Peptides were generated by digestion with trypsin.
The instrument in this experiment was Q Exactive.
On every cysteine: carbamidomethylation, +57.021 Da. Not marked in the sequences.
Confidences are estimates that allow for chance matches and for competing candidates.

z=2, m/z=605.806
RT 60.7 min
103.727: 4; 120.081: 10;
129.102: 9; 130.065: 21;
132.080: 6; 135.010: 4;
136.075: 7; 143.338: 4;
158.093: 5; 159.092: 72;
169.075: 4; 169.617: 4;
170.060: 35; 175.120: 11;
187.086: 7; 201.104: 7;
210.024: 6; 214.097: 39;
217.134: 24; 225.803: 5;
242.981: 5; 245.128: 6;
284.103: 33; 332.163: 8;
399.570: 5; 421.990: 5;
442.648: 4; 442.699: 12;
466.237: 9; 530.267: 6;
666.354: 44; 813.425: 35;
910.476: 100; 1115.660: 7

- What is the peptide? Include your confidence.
  WNPFSIQYR (99%)

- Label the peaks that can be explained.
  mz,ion
175.120,y1 +R
466.237,y3 +QY
666.354,y5 +SI
813.425,y6 +F
910.476,y7 +P
158.093,y1-NH3
284.103,b2-NH3
217.134,int PF-CO
245.128,int PF
120.081,imm. F
136.075,imm. Y
159.092,imm. W

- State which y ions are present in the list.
  y1, y3, y5, y6 and y7.

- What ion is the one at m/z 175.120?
  At m/z 175.120: y1, corresponding to the last residue (R), charge 1+.